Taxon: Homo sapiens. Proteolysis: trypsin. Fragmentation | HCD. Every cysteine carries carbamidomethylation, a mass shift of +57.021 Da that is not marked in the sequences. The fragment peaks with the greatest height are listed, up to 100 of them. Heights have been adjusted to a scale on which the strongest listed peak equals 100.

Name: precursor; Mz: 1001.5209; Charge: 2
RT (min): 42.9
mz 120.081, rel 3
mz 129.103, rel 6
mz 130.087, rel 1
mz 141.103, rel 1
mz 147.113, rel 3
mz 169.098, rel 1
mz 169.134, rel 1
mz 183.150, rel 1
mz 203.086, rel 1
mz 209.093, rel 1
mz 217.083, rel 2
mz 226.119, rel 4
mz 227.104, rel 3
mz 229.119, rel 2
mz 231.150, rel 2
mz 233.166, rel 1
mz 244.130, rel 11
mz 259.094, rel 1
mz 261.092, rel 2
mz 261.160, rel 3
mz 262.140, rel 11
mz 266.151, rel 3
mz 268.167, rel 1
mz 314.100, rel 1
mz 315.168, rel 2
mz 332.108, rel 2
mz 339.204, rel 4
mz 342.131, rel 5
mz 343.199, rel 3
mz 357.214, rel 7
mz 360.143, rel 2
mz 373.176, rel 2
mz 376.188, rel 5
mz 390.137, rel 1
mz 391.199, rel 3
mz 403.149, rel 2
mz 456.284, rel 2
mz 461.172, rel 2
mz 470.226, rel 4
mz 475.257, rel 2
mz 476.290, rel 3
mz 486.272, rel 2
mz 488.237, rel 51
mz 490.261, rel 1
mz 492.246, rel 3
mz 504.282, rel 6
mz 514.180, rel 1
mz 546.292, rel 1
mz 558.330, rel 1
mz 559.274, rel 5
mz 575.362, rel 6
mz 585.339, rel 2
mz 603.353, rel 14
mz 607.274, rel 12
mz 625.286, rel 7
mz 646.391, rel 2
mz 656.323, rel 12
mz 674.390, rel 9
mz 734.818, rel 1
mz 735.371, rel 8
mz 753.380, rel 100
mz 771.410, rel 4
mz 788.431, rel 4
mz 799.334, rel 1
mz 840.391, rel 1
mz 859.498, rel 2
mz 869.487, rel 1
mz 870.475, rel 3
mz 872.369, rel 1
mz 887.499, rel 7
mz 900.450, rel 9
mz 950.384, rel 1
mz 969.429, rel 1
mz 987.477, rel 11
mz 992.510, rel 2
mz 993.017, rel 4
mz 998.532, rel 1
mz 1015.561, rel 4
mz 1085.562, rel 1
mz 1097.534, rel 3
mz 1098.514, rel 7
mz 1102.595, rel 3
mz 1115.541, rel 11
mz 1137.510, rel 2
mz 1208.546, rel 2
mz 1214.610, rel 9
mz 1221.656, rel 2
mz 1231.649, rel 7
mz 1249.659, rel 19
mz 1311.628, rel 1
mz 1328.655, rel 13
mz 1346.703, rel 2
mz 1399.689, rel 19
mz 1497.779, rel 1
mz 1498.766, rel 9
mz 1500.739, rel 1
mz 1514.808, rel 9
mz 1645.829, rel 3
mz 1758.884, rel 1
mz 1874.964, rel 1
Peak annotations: {"147.113": "y1 +K", "262.140": "y2 +D", "488.237": "y4 +PE", "559.274": "y5 +A", "656.323": "y6 +P", "753.380": "y7 +P", "900.450": "y8 +F", "987.477": "y9 +S", "1115.541": "y10 +Q", "1214.610": "y11 +V", "1328.655": "y12 +N", "1399.689": "y13 +A", "1498.766": "y14 +V", "1645.829": "y15 +F", "244.130": "b2 +KD", "357.214": "b3 +L", "504.282": "b4 +F", "603.353": "b5 +V", "674.390": "b6 +A", "788.431": "b7 +N", "887.499": "b8 +V", "1015.561": "b9 +Q", "1102.595": "b10 +S", "1249.659": "b11 +F", "1346.703": "b12 +P", "1514.808": "b14 +PA", "129.103": "y1-H2O", "130.087": "y1-NH3", "373.176": "y3-H2O", "470.226": "y4-H2O", "735.371": "y7-H2O", "1097.534": "y10-H2O", "1098.514": "y10-NH3", "1311.628": "y12-NH3", "226.119": "b2-H2O", "227.104": "b2-NH3", "339.204": "b3-H2O", "486.272": "b4-H2O", "585.339": "b5-H2O", "771.410": "b7-NH3", "869.487": "b8-H2O", "870.475": "b8-NH3", "998.532": "b9-NH3", "1085.562": "b10-NH3", "1231.649": "b11-H2O", "1497.779": "b14-NH3", "476.290": "a4", "646.391": "a6", "992.510": "prec-H2O^2", "141.103": "internal PA-CO", "169.098": "internal PA", "229.119": "internal DL", "233.166": "internal LF-CO", "261.160": "internal LF", "266.151": "internal PPA", "315.168": "internal VQS", "342.131": "internal PED", "376.188": "internal DLF", "475.257": "internal DLFV", "492.246": "internal PPAPE", "607.274": "internal PPAPED", "120.081": "imm. F", "993.017": "prec-H2O^2+i"}
Best hit: KDLFVANVQSFPPAPEDK
Confidence in the match: 0.99
Lower-ranked matches: none
PTMs: none
Formula: C92H140N22O28
Share of listed intensity explained: 88%
Protein: Beta-arrestin-1 (ARRB1, P49407)
Species: Homo sapiens
Observed mass: 2001.027 Da
Order not shown by the fragments: K1-D2, P15-E16